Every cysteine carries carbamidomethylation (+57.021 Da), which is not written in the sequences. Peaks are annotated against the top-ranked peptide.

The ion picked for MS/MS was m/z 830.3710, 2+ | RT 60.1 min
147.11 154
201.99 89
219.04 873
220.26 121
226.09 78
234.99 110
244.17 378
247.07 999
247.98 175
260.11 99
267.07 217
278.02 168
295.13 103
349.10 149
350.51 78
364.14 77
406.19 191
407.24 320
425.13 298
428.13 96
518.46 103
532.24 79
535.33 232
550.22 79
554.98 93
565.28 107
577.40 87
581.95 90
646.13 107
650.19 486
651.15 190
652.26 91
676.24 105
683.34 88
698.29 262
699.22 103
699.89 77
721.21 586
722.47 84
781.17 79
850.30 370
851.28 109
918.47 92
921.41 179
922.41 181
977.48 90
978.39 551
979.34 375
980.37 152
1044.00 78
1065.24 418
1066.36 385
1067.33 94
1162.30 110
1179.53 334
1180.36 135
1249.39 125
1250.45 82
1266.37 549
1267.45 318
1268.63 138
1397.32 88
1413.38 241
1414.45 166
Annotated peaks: 147.11: y1; 278.02: y2; 349.10: y3; 406.19: y4; 535.33: y5; 650.19: y6; 721.21: y7; 850.30: y8; 921.41: y9; 978.39: y10; 1065.24: y11; 1179.53: y12; 1266.37: y13; 1413.38: y14; 781.17: y15^2; 247.07: b2; 260.11: y2-H2O; 1162.30: y12-NH3; 1249.39: y13-NH3; 577.40: b5-H2O; 922.41: b9-NH3; 219.04: a2; 651.15: y6+i; 851.28: y8+i; 979.34: y10+i; 1180.36: y12+i; 1250.45: y13-NH3+i; 1267.45: y13+i; 1414.45: y14+i
ID: VFFSNSGAEAN(+0.98)EGAMK
Confidence: 0.98
Other possibilities: none
Modifications: deamidation on N11
Calculated monoisotopic mass: 1658.7246 Da
Mass error: +1.7 ppm
Intensity explained: 64%
Bond coverage: 15 of 15
Measured neutral mass: 1658.727 Da

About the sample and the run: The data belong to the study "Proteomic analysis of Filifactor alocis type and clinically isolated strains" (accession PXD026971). Taxon: Filifactor alocis. Sample details: material: cells; medium: fastidious anaerobe agar; time: 3 days; extract: tryptic digest (PreOmics iST). Proteolysis was carried out with trypsin. Instrument and fragmentation method: Orbitrap Fusion, HCD. Fragment m/z values are accurate only to about 0.5.